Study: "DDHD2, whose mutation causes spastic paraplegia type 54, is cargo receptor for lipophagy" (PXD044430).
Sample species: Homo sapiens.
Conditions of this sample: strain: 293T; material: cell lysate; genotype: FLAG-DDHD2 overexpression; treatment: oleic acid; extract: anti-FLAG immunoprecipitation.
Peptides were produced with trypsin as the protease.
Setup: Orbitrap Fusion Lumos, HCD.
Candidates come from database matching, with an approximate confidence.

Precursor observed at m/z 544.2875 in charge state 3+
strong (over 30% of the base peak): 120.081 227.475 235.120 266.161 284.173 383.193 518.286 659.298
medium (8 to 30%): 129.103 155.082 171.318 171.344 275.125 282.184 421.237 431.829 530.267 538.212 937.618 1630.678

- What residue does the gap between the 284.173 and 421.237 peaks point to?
  Taking the difference yields 137.064, in agreement with histidine (H), residue mass 137.059.

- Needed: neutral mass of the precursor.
  It is 1629.841 Da, since (m/z − 1.00728) × 3 gives that value.

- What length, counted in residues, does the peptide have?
  14 residues in total.

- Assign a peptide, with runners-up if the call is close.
  PGVEFEPMLIPHHK
Est. probability: 0.99
Other contenders: n/a

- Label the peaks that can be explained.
  y4 (518.286) | y2 (284.173) | imm F (120.081) | b6 (659.298) | int(PH) (235.120) | b4 (383.193) | y2-H2O (266.161) | b2 (155.082) | int(HH) (275.125) | y1-H2O (129.103) | b5 (530.267) | y3 (421.237)

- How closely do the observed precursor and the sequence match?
  Calculated m/z 544.2852 implies an error of +4.2 ppm.

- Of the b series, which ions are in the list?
  b2, b4, b5 and b6.

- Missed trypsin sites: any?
  No missed cleavages.

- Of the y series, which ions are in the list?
  y2, y3 and y4.